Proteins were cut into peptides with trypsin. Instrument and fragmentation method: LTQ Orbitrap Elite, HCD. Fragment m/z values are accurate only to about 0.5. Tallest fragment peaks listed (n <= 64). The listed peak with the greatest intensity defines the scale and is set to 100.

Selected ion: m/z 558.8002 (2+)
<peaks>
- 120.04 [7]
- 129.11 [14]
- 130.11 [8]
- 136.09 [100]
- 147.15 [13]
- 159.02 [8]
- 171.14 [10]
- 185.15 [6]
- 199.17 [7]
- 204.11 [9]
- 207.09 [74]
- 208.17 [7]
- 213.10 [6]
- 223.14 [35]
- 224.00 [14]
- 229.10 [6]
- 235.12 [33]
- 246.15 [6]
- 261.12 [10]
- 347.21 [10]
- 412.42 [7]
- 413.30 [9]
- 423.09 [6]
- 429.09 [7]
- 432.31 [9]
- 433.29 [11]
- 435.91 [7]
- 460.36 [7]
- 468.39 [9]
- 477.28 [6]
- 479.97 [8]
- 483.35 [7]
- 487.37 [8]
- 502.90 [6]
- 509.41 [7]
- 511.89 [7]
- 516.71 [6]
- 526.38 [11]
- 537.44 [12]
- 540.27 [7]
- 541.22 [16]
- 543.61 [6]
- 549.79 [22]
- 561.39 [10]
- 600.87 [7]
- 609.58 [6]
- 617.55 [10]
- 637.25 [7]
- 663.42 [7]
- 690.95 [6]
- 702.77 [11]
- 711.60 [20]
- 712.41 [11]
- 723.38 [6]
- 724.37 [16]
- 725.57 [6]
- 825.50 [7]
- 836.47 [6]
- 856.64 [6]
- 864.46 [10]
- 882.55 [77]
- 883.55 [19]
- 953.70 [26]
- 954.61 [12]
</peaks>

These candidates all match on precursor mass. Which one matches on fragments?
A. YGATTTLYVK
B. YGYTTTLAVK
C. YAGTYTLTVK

C

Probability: 0.99
Marked peaks: y8 (882.55), a2 (207.09), b2 (235.12), y9 (953.70), precursor-18(2+) (549.79), y8 iso1 (883.55), y6 (724.37), y1-18 (129.11), y1 (147.15), y9 iso1 (954.61), y5 (561.39), y8-18 (864.46), y3 (347.21), y7(2+) (413.30), y9-18(2+) (468.39), y4 (460.36), y7 (825.50), y9(2+) (477.28), y2-17 (229.10), y6 iso1 (725.57), y2 (246.15)